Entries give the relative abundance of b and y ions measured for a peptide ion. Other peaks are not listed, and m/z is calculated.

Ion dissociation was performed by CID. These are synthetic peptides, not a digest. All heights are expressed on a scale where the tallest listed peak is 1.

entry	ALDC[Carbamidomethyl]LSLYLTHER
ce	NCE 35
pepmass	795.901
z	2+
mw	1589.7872
Peak,m/z,intensité,attribution
1,300.155,0.03,b3
2,304.162,0.13,y2
3,409.711,0.01,y6^2+
4,441.220,0.25,y3
5,460.186,0.09,b4
6,466.253,0.01,y7^2+
7,509.769,0.04,y8^2+
8,542.268,0.48,y4
9,566.311,0.03,y9^2+
10,573.270,0.09,b5
11,644.324,0.06,b11^2+
12,646.327,0.34,y10^2+
13,655.352,0.46,y5
14,660.302,0.10,b6
15,703.840,0.44,y11^2+
16,760.382,0.10,y12^2+
17,773.386,0.24,b7
18,818.416,0.78,y6
19,931.500,0.34,y7
20,936.450,0.10,b8
21,1018.532,1.00,y8
22,1049.534,0.07,b9
23,1131.616,0.20,y9
24,1150.581,0.05,b10
25,1287.640,0.11,b11
26,1291.646,0.06,y10
27,1406.673,0.07,y11
28,1416.683,0.12,b12

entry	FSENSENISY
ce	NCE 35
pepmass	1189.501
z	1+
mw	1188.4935
Peak,m/z,intensité,attribution
1,364.150,0.01,b3
2,382.197,0.01,y3
3,478.193,0.03,b4
4,496.240,0.01,y4
5,565.225,0.02,b5
6,625.283,0.03,y5
7,694.268,0.07,b6
8,712.315,0.03,y6
9,808.311,0.10,b7
10,826.358,0.04,y7
11,921.395,1.00,b8
12,955.400,0.08,y8
13,1008.427,0.31,b9
14,1042.432,0.01,y9

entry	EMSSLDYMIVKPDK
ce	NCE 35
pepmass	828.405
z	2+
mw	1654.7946
Peak,m/z,intensité,attribution
1,261.090,0.02,b2
2,262.140,0.06,y2
3,348.122,0.01,b3
4,359.193,0.97,y3
5,415.744,0.01,y7^2+
6,435.154,0.02,b4
7,487.287,0.74,y4
8,497.276,0.03,y8^2+
9,548.238,0.08,b5
10,586.356,0.44,y5
11,611.331,0.07,y10^2+
12,649.312,0.02,b11^2+
13,654.847,0.18,y11^2+
14,663.265,0.19,b6
15,697.838,0.07,b12^2+
16,698.363,0.65,y12^2+
17,699.440,0.57,y6
18,755.352,0.07,b13^2+
19,763.883,0.18,y13^2+
20,830.480,0.01,y7
21,957.369,0.13,b8
22,993.544,1.00,y8
23,1070.453,0.21,b9
24,1108.571,0.87,y9
25,1169.522,0.27,b10
26,1221.655,0.22,y10
27,1297.617,0.05,b11
28,1308.687,0.14,y11
29,1394.669,0.02,b12
30,1395.719,0.26,y12
31,1509.696,0.15,b13
32,1526.759,0.01,y13

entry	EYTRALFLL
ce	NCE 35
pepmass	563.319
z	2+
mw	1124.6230
Peak,m/z,intensité,attribution
1,245.186,0.35,y2
2,293.113,0.02,b2
3,392.254,0.38,y3
4,394.161,0.01,b3
5,417.266,0.01,y7^2+
6,441.229,0.09,b7^2+
7,497.771,1.00,b8^2+
8,498.797,0.03,y8^2+
9,505.338,0.03,y4
10,550.262,0.03,b4
11,576.376,0.01,y5
12,621.299,0.03,b5
13,732.477,0.02,y6
14,734.383,0.42,b6
15,833.524,0.07,y7
16,881.452,0.39,b7
17,994.536,0.15,b8

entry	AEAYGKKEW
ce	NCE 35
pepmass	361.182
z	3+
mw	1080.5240
Peak,m/z,intensité,attribution
1,201.087,0.11,b2
2,205.097,0.01,y1
3,272.124,0.01,b3
4,295.668,0.01,y4^2+
5,310.656,0.01,b6^2+
6,324.179,0.01,y5^2+
7,334.140,0.01,y2
8,374.703,0.01,b7^2+
9,405.711,0.03,y6^2+
10,435.187,0.01,b4
11,439.224,0.01,b8^2+
12,441.229,1.00,y7^2+
13,462.235,0.01,y3
14,492.209,0.01,b5
15,505.751,0.30,y8^2+
16,590.330,0.01,y4
17,620.304,0.01,b6
18,647.351,0.01,y5
19,748.399,0.01,b7
20,810.414,0.01,y6

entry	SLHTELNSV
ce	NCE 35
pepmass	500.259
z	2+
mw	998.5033
Peak,m/z,intensité,attribution
1,201.123,0.01,b2
2,205.118,0.26,y2
3,220.119,0.01,b4^2+
4,319.161,0.09,y3
5,338.182,0.05,b3
6,341.182,0.01,b6^2+
7,398.203,0.03,b7^2+
8,400.201,0.01,y7^2+
9,439.230,0.02,b4
10,441.719,1.00,b8^2+
11,456.743,0.01,y8^2+
12,561.288,0.01,y5
13,568.273,0.13,b5
14,662.336,0.03,y6
15,681.357,0.31,b6
16,795.400,0.56,b7
17,799.394,0.02,y7
18,882.432,0.30,b8

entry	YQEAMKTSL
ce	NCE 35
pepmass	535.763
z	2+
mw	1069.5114
Peak,m/z,intensité,attribution
1,219.134,0.04,y2
2,290.162,0.01,y5^2+
3,292.129,0.42,b2
4,320.182,0.03,y3
5,325.681,0.01,y6^2+
6,376.176,0.01,b6^2+
7,390.202,0.01,y7^2+
8,421.172,0.15,b3
9,426.700,0.01,b7^2+
10,448.277,0.16,y4
11,454.231,0.05,y8^2+
12,470.216,0.08,b8^2+
13,492.209,0.09,b4
14,579.317,0.15,y5
15,623.249,0.13,b5
16,650.354,0.28,y6
17,751.344,0.05,b6
18,779.397,1.00,y7
19,852.392,0.09,b7
20,907.455,0.02,y8
21,939.424,0.08,b8

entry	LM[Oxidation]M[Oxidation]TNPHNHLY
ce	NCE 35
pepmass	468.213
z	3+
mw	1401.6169
Peak,m/z,intensité,attribution
1,182.081,0.23,y1
2,261.127,0.09,b2
3,295.165,0.16,y2
4,342.167,0.02,y5^2+
5,390.693,0.23,y6^2+
6,408.162,0.30,b3
7,429.186,0.03,b7^2+
8,432.224,0.02,y3
9,486.207,0.04,b8^2+
10,498.238,0.09,y8^2+
11,509.210,0.02,b4
12,546.267,0.16,y4
13,554.737,1.00,b9^2+
14,571.756,0.66,y9^2+
15,611.279,0.48,b10^2+
16,623.253,0.07,b5
17,645.274,0.28,y10^2+
18,683.326,0.02,y5
19,720.305,0.01,b6
20,780.379,0.06,y6
21,857.364,0.01,b7
22,894.422,0.01,y7
23,971.407,0.01,b8
24,995.469,0.01,y8
25,1108.466,0.01,b9

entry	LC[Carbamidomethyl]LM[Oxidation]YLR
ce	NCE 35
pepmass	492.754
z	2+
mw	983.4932
Peak,m/z,intensité,attribution
1,175.119,0.05,y1
2,274.122,0.31,b2
3,288.203,0.04,y2
4,356.197,0.02,y5^2+
5,387.206,0.06,b3
6,436.212,0.22,y6^2+
7,451.266,0.11,y3
8,534.241,0.06,b4
9,598.302,0.21,y4
10,697.305,0.02,b5
11,711.386,1.00,y5
12,810.389,0.05,b6
13,871.416,0.10,y6

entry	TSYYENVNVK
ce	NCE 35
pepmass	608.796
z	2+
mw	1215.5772
Peak,m/z,intensité,attribution
1,189.087,0.02,b2
2,246.181,0.01,y2
3,287.171,0.01,y5^2+
4,351.693,0.01,y6^2+
5,352.150,0.08,b3
6,360.224,0.08,y3
7,433.224,0.01,y7^2+
8,459.293,0.05,y4
9,514.756,0.32,y8^2+
10,515.214,0.32,b4
11,558.272,0.04,y9^2+
12,573.336,0.16,y5
13,644.256,0.04,b5
14,702.378,0.40,y6
15,758.299,0.01,b6
16,857.368,0.03,b7
17,865.441,1.00,y7
18,971.411,0.01,b8
19,1028.505,0.26,y8
20,1070.479,0.05,b9
21,1115.537,0.02,y9

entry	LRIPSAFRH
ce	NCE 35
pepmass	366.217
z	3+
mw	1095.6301
Peak,m/z,intensité,attribution
1,156.077,0.39,y1
2,192.142,0.02,b3^2+
3,230.127,0.32,y3^2+
4,240.668,0.12,b4^2+
5,265.645,0.41,y4^2+
6,270.192,0.34,b2
7,284.184,0.19,b5^2+
8,309.161,0.02,y5^2+
9,312.178,0.23,y2
10,319.703,0.14,b6^2+
11,357.688,0.15,y6^2+
12,383.277,0.53,b3
13,393.237,0.07,b7^2+
14,414.230,0.06,y7^2+
15,459.246,1.00,y3
16,471.288,0.92,b8^2+
17,480.329,0.19,b4
18,492.280,0.13,y8^2+
19,530.283,0.53,y4
20,567.361,0.32,b5
21,617.315,0.20,y5
22,638.398,0.16,b6
23,714.368,0.01,y6
24,785.467,0.01,b7
25,827.452,0.01,y7